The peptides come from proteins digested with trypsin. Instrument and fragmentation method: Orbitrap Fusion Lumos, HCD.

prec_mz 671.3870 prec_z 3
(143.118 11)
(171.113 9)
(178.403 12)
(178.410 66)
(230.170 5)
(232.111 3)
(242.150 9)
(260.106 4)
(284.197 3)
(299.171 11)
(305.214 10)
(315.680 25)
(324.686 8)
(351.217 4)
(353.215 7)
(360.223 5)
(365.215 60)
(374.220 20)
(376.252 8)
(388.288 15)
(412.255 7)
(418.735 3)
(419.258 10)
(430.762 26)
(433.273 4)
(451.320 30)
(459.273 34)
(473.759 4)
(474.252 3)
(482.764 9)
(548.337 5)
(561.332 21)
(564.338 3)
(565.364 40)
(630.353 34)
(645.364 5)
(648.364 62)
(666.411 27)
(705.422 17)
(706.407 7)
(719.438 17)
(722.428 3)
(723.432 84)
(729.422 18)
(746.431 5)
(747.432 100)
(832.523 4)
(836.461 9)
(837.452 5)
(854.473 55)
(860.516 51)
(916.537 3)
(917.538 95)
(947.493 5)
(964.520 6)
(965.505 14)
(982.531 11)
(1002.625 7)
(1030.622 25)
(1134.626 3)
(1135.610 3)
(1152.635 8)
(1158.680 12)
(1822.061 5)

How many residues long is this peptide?
Length: 14 residues.

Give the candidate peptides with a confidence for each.
(+304.21)-AGQSVIGLQMGTNK(+304.21)
ID confidence: 99%

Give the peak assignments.
451.320 -> y1; 565.364 -> y2; 666.411 -> y3; 723.432 -> y4; 854.473 -> y5; 982.531 -> y6; 1152.635 -> y8; 376.252 -> b1; 433.273 -> b2; 561.332 -> b3; 648.364 -> b4; 747.432 -> b5; 860.516 -> b6; 917.538 -> b7; 1030.622 -> b8; 1158.680 -> b9; 548.337 -> y2-NH3; 705.422 -> y4-H2O; 706.407 -> y4-NH3; 353.215 -> y4-H2O 2+; 836.461 -> y5-H2O; 837.452 -> y5-NH3; 418.735 -> y5-H2O 2+; 964.520 -> y6-H2O; 965.505 -> y6-NH3; 482.764 -> y6-H2O 2+; 1134.626 -> y8-H2O; 1135.610 -> y8-NH3; 630.353 -> b4-H2O; 729.422 -> b5-H2O; 719.438 -> a5; 832.523 -> a6; 1002.625 -> a8; 143.118 -> int(IG-CO); 171.113 -> int(IG); 232.111 -> int(QM-CO); 242.150 -> int(LQ); 260.106 -> int(QM); 284.197 -> int(IGL); 299.171 -> int(GLQ); 412.255 -> int(IGLQ); 305.214 -> tag ion

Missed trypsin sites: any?
There are none.

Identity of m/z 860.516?
Assignment for m/z 860.516: b6, i.e. the first 6 residues (AGQSVI), charge 1+.

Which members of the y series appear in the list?
y1, y2, y3, y4, y5, y6 and y8.

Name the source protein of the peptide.
Calponin-3 (CNN3, Q15417), residues 159 to 172.